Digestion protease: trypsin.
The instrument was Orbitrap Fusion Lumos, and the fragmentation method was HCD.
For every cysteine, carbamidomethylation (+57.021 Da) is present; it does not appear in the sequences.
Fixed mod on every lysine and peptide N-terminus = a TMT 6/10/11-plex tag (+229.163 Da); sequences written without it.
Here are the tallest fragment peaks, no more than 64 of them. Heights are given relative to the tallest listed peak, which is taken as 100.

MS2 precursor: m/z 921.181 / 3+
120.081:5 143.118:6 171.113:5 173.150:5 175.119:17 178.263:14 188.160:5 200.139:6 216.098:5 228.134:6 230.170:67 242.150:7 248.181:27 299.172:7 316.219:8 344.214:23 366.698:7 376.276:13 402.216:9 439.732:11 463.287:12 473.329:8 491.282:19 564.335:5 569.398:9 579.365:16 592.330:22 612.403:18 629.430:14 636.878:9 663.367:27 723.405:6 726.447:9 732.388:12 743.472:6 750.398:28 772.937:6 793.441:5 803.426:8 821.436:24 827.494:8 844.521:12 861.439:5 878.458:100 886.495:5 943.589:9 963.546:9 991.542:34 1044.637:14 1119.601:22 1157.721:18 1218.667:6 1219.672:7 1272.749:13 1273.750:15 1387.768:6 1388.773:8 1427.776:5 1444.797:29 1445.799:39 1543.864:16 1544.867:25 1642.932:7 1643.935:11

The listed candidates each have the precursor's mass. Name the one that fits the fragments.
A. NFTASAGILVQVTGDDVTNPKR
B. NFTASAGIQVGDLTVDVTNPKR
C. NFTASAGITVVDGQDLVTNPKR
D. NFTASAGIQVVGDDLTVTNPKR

It is D, NFTASAGIQVVGDDLTVTNPKR. Matching the b and y ions to the spectrum gives 13 for A, 17 for B, 13 for C and 24 for D.

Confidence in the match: 99%
Annotation: 120.081 (imm(F)) | 143.118 (internal-GI-CO) | 171.113 (internal-GI) | 175.119 (y1) | 200.139 (internal-QV-CO) | 216.098 (internal-TN) | 228.134 (internal-QV) | 230.170 (tag ion) | 242.150 (internal-IQ) | 299.172 (internal-GIQ) | 316.219 (a1) | 344.214 (b1) | 463.287 (a2) | 491.282 (b2) | 564.335 (a3) | 579.365 (y8++) | 592.330 (b3) | 612.403 (y3-NH3) | 629.430 (y3) | 636.878 (y9++) | 663.367 (b4) | 726.447 (y4-NH3) | 732.388 (b5-H2O) | 743.472 (y4) | 750.398 (b5) | 793.441 (a6) | 803.426 (b6-H2O) | 821.436 (b6) | 827.494 (y5-NH3) | 844.521 (y5) | 861.439 (b7-NH3) | 878.458 (b7) | 943.589 (y6) | 963.546 (a8) | 991.542 (b8) | 1044.637 (y7) | 1119.601 (b9) | 1157.721 (y8) | 1218.667 (b10) | 1219.672 (b10 isotope) | 1272.749 (y9) | 1273.750 (y9 isotope) | 1387.768 (y10) | 1388.773 (y10 isotope) | 1427.776 (y11-NH3) | 1444.797 (y11) | 1445.799 (y11 isotope) | 1543.864 (y12) | 1544.867 (y12 isotope) | 1642.932 (y13) | 1643.935 (y13 isotope)